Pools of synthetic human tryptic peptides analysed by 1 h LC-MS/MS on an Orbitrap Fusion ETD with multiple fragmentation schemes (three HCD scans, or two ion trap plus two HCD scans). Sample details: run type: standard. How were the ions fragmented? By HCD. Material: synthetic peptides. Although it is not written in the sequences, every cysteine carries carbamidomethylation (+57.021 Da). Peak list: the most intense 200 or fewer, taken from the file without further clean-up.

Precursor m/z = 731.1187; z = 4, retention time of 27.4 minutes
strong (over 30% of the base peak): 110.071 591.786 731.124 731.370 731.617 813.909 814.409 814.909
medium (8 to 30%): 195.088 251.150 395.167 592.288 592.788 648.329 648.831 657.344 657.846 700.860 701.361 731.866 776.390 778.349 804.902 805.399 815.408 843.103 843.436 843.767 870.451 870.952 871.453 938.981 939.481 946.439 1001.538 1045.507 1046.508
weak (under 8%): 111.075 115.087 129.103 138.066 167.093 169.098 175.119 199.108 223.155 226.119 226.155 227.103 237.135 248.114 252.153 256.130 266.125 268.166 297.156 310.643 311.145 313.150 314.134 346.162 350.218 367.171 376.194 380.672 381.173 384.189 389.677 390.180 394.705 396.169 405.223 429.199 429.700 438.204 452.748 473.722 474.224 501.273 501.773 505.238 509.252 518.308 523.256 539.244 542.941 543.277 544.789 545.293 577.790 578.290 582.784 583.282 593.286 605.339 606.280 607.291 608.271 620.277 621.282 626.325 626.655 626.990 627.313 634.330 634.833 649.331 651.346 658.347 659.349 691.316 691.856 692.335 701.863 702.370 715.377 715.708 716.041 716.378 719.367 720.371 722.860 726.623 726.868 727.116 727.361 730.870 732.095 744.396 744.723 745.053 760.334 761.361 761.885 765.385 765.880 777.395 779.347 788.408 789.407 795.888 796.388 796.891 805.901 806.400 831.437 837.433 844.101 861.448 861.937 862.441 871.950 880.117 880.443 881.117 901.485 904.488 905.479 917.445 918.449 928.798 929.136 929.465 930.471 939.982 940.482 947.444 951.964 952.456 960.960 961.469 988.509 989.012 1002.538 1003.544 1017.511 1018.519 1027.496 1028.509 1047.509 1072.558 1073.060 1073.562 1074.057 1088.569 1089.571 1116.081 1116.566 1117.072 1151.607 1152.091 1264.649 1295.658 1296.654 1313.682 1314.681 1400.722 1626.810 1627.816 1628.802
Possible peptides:
1) HGAEPQASPAVHLPESPQSPKGLTENSR: 99%
Mods: none | Monoisotopic mass: 2920.4427 Da | Bond coverage: 24 of 27
Peak annotations: 110.07 H immonium | 111.08 H immonium iso1 | 167.09 a2 | 169.10 PA internal | 175.12 y1 | 195.09 b2 | 199.11 EP-CO internal | 223.16 HL-CO internal | 226.12 PQ internal | 226.16 PK internal | 227.10 EP internal | 237.14 VH internal | 248.11 b3-H2O | 251.15 HL internal | 252.15 HL internal iso1 | 256.13 ASP internal | 266.13 b3 | 268.17 PAV internal | 297.16 PQA internal | 310.64 b6(2+) | 311.15 b6(2+) iso1 | 313.15 SPQ internal | 314.13 PES internal | 346.16 b7(2+) | 350.22 VHL internal | 367.17 a4 | 376.19 y3 | 380.67 b8-H2O(2+) | 381.17 b8-H2O(2+) iso1 | 384.19 PQAS internal | 389.68 b8(2+) | 390.18 b8(2+) iso1 | 395.17 b4 | 396.17 b4 iso1 | 405.22 PAVH internal | 429.20 b9-H2O(2+) | 429.70 b9-H2O(2+) iso1 | 438.20 b9(2+) | 452.75 y8(2+) | 473.72 b10(2+) | 474.22 b10(2+) iso1 | 501.27 y9(2+) | 501.77 y9(2+) iso1 | 505.24 y4 | 518.31 PAVHL internal | 523.26 b11(2+) | 539.24 PESPQ internal | 542.94 y15(3+) | 543.28 y15(3+) iso1 | 544.79 y10(2+) | 545.29 y10(2+) iso1 | 582.78 b12-H2O(2+) | 583.28 b12-H2O(2+) iso1 | 591.79 b12(2+) | 592.29 a6 | 593.29 a6 iso1 | 606.28 y5 | 620.28 b6 | 621.28 b6 iso1 | 626.33 y17(3+) | 626.66 y17(3+) iso1 | 626.99 y17(3+) iso2 | 648.33 b13(2+) | 648.83 b13(2+) iso1 | 649.33 b13(2+) iso2 | 657.34 y12(2+) | 657.85 y12(2+) iso1 | 658.35 y12(2+) iso2 | 691.32 b7 | 691.86 y13-H2O(2+) | 700.86 y13(2+) | 701.36 y13(2+) iso1 | 701.86 y13(2+) iso2 | 702.37 y13(2+) iso3 | 715.38 y20(3+) | 715.71 y20(3+) iso1 | 716.04 y20(3+) iso2 | 716.38 y20(3+) iso3 | 719.37 y6 | 720.37 y6 iso1 | 726.87 parent-NH3(4+) | 727.12 parent-NH3(4+) iso1 | 727.36 parent-NH3(4+) iso2 | 760.33 b8-H2O | 765.39 y14(2+) | 765.88 y14(2+) iso1 | 776.39 y7 | 777.40 y7 iso1 | 778.35 b8 | 779.35 b8 iso1 | 795.89 b16-H2O(2+) | 796.39 b16-H2O(2+) iso1 | 796.89 b16-H2O(2+) iso2 | 805.40 y15-NH3(2+) | 805.90 y15-NH3(2+) iso1 | 806.40 y15-NH3(2+) iso2 | 813.91 y15(2+) | 814.41 y15(2+) iso1 | 814.91 y15(2+) iso2 | 815.41 y15(2+) iso3 | 843.10 y24(3+) | 843.44 y24(3+) iso1 | 843.77 y24(3+) iso2 | 844.10 y24(3+) iso3 | 861.45 y16-H2O(2+) | 861.94 y16-NH3(2+) | 862.44 y16-NH3(2+) iso1 | 870.45 y16(2+) | 870.95 y16(2+) iso1 | 871.45 y16(2+) iso2 | 871.95 y16(2+) iso3 | 904.49 y8 | 917.45 b18(2+) | 918.45 a10 | 928.80 y27(3+) | 929.14 y27(3+) iso1 | 929.47 y27(3+) iso2 | 938.98 y17(2+) | 939.48 y17(2+) iso1 | 939.98 y17(2+) iso2 | 940.48 y17(2+) iso3 | 946.44 b10 | 947.44 b10 iso1 | 951.96 b19-H2O(2+) | 960.96 b19(2+) | 961.47 b19(2+) iso1 | 988.51 y18(2+) | 989.01 y18(2+) iso1 | 1001.54 y9 | 1002.54 y9 iso1 | 1003.54 y9 iso2 | 1017.51 a11 | 1018.52 a11 iso1 | 1027.50 b11-H2O | 1028.51 b11-H2O iso1 | 1045.51 b11 | 1046.51 b11 iso1 | 1047.51 b11 iso2 | 1072.56 y20(2+) | 1073.06 y20(2+) iso1 | 1073.56 y20(2+) iso2 | 1074.06 y20(2+) iso3 | 1088.57 y10 | 1089.57 y10 iso1 | 1116.08 y21(2+) | 1295.66 b13 | 1296.65 b13 iso1 | 1313.68 y12 | 1314.68 y12 iso1 | 1400.72 y13 | 1626.81 y15 | 1627.82 y15 iso1